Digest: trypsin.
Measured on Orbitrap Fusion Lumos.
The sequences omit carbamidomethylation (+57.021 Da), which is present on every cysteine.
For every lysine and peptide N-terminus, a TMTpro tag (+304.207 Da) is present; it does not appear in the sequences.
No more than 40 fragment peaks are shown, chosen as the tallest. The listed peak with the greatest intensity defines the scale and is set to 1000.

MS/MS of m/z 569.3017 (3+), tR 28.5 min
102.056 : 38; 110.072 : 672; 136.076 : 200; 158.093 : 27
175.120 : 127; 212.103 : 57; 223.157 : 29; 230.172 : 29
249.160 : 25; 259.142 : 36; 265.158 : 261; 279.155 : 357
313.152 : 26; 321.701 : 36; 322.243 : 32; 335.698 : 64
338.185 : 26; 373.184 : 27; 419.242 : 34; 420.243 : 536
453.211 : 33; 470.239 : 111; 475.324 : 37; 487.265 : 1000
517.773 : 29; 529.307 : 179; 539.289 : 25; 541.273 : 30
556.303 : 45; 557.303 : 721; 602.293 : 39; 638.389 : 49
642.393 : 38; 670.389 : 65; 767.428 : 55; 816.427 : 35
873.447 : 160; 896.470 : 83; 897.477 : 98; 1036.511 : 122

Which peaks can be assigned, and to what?
487.265 (y4), 557.303 (b2), 110.072 (imm H), 420.243 (b1), 279.155 (b2^2), 136.076 (imm Y), 529.307 (a2), 873.447 (y8), 175.120 (y1), 1036.511 (y9), 470.239 (y4-NH3), 670.389 (b3), 335.698 (b3^2), 212.103 (int. PN), 602.293 (y5), 642.393 (a3), 259.142 (y2-NH3), 816.427 (y7), 373.184 (y3-NH3), 158.093 (y1-NH3), 313.152 (int. PNT), 539.289 (b2-H2O)

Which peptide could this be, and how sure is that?
1) DHLYGTLDPNTR (confidence 99%)

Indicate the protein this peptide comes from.
Cytoplasmic dynein 1 heavy chain 1 (Dync1h1, Q9JHU4), residues 2260 to 2271.

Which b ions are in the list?
b1, b2 and b3.